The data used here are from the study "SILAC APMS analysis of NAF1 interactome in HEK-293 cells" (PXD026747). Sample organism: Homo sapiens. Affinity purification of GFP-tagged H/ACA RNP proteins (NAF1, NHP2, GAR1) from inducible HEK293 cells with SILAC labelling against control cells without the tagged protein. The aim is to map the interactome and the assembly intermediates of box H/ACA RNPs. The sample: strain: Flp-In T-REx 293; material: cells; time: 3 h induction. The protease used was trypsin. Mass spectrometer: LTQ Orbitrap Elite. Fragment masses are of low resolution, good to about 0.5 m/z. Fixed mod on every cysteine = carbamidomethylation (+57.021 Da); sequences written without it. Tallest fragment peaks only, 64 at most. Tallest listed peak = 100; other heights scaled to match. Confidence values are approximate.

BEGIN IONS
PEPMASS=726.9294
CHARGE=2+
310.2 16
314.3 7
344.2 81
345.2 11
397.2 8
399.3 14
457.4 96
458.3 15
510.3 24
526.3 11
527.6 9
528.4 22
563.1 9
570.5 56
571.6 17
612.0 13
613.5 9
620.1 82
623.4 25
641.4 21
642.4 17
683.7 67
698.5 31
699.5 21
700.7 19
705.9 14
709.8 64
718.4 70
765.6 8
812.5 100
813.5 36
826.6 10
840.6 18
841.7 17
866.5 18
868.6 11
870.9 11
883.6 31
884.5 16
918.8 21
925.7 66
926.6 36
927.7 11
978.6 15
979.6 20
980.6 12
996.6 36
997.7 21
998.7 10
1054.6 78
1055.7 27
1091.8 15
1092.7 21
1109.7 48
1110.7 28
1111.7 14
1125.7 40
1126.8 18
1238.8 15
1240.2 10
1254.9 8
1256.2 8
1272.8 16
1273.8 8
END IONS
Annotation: 344.2 [y2] | 457.4 [y3] | 570.5 [y4] | 698.5 [y5] | 812.5 [y6] | 925.7 [y7] | 1054.6 [y8] | 1125.7 [y9] | 1238.8 [y10] | 620.1 [y10^2] | 399.3 [b4] | 528.4 [b5] | 641.4 [b6] | 883.6 [b8] | 996.6 [b9] | 1109.7 [b10] | 1272.8 [b11] | 310.2 [b3-18] | 510.3 [b5-18] | 623.4 [b6-18] | 866.5 [b8-17] | 978.6 [b9-18] | 979.6 [b9-17] | 1091.8 [b10-18] | 1092.7 [b10-17] | 1254.9 [b11-18] | 718.4 [precursor-18^2] | 458.3 [y3 M+1] | 571.6 [y4 M+1] | 813.5 [y6 M+1] | 884.5 [b8 M+1] | 926.6 [y7 M+1] | 980.6 [b9-17 M+1] | 997.7 [b9 M+1] | 1055.7 [y8 M+1] | 1110.7 [b10 M+1] | 1126.8 [y9 M+1] | 1273.8 [b11 M+1]
Candidate sequences:
  LTLAELNQILYR(+6)	0.99
Modified residues: a heavy SILAC label on R12
Molecular formula: C60[13C]6H111N17O19
Calculated mass: 1451.8443 Da
Error: -0.1 ppm
Share of listed intensity explained: 75%
Cleavages seen: 10 of 11
From protein: Glycogen debranching enzyme (AGL, P35573)
Residues: 899-910
Species: Homo sapiens
Order not shown by the fragments: L1-T2